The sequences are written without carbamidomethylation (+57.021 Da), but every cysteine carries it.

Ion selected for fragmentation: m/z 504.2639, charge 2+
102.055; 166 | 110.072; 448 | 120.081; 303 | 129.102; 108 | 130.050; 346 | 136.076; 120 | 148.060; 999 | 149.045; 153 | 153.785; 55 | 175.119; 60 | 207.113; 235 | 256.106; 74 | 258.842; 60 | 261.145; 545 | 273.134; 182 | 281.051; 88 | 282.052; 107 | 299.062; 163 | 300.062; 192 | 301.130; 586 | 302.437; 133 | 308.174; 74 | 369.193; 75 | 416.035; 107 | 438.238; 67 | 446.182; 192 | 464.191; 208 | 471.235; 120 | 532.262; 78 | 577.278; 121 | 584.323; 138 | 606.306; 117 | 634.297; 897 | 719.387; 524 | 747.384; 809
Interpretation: HYYIGIIE (0.99)
Theoretical neutral mass: 1006.5124 Da
Mass error: +0.9 ppm
Backbone bonds with an ion: 6 of 7
Observed mass: 1006.513 Da
Specificity: one end was not made by the enzyme
Order taken from the database: H1-Y2
Identified fragments:
m/z 102.055: immonium E
m/z 110.072: immonium H
m/z 130.050: y1-H2O
m/z 136.076: immonium Y
m/z 148.060: y1
m/z 261.145: y2
m/z 273.134: a2
m/z 301.130: b2
m/z 446.182: b3-H2O
m/z 464.191: b3
m/z 577.278: b4
m/z 606.306: a5
m/z 634.297: b5
m/z 719.387: a6
m/z 747.384: b6

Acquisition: Organism: Homo sapiens. Sample conditions: material: synovial fluid; clinical group: knee osteoarthritis. Digest: trypsin. MS instrument: Q Exactive HF-X | fragmentation: HCD.